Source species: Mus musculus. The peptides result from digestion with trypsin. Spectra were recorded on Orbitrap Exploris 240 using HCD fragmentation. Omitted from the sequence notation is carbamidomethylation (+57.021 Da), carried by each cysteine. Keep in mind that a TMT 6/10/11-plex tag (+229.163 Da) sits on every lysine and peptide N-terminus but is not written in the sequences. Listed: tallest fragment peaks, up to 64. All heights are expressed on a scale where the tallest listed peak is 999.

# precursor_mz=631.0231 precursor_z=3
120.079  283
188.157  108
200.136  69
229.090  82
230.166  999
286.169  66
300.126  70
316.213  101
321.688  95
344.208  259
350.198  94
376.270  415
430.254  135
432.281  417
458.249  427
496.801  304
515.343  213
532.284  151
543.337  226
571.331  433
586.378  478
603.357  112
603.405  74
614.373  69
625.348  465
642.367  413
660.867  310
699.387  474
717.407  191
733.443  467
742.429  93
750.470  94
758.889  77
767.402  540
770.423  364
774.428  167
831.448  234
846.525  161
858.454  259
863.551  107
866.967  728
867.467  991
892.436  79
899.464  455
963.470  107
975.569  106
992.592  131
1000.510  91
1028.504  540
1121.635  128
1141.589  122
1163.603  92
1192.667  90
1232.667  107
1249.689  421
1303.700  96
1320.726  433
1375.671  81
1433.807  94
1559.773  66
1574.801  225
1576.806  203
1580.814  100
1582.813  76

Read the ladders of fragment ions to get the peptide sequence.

The precursor ion (m/z 631.0231, charge 3+) has a neutral mass of 1890.047 Da.

y ladder as read from the C-terminus, with water plus a proton (19.018) as the base:
y1 376.270: +357.252 = K(+229.16)
y3 603.405: +227.135 = a mass that would fit A + R, or L/I + N, or Q + V
y4 750.470: +147.065 = F
y5 863.551: +113.081 = L/I
y6 992.592: +129.041 = E
y7 1121.635: +129.043 = E
y8 1192.667: +71.032 = A
y9 1249.689: +57.022 = G
y10 1320.726: +71.037 = A
y11 1433.807: +113.081 = L/I
From the last y ion to the intact peptide (MH+): 457.25 = a mass that would fit M + P, or N + N, after taking off the terminal +229.16

From the N-terminus, the b series, with one proton (1.007) as its origin:
b1 344.208: +343.201 = N with the terminal +229.16
b2 458.249: +114.041 = N
b3 571.331: +113.082 = L/I
b4 642.367: +71.036 = A
b5 699.387: +57.020 = G
b6 770.423: +71.036 = A
b7 899.464: +129.041 = E
b8 1028.504: +129.040 = E
b9 1141.589: +113.085 = L/I

The steps fix NNLAGAEELF[227.135 Da]K, where a mass stands for residues that they leave open. Read L as L or I.

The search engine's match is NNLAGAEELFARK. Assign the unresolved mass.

AR weighs 227.138, for the gap of 227.135.
Its calculated mass is 1890.073 Da, and the precursor gives 1890.047.

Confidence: near certain, 99%
Ions assigned:
immonium F 120.079
whole tag 230.166
a1 316.213
b1 344.208
y1 376.270
a2 430.254
y5(2+) 432.281
b2 458.249
y6(2+) 496.801
y2-NH3 515.343
a3 543.337
b3 571.331
y3-NH3 586.378
y3 603.405
a4 614.373
y9(2+) 625.348
b4 642.367
y10(2+) 660.867
b5 699.387
y11(2+) 717.407
y4-NH3 733.443
a6 742.429
y4 750.470
b6 770.423
y12(2+) 774.428
y5-NH3 846.525
y5 863.551
b7 899.464
y6-NH3 975.569
y6 992.592
a8 1000.510
b8 1028.504
y7 1121.635
b9 1141.589
y8 1192.667
y9-NH3 1232.667
y9 1249.689
y10-NH3 1303.700
y10 1320.726
y11 1433.807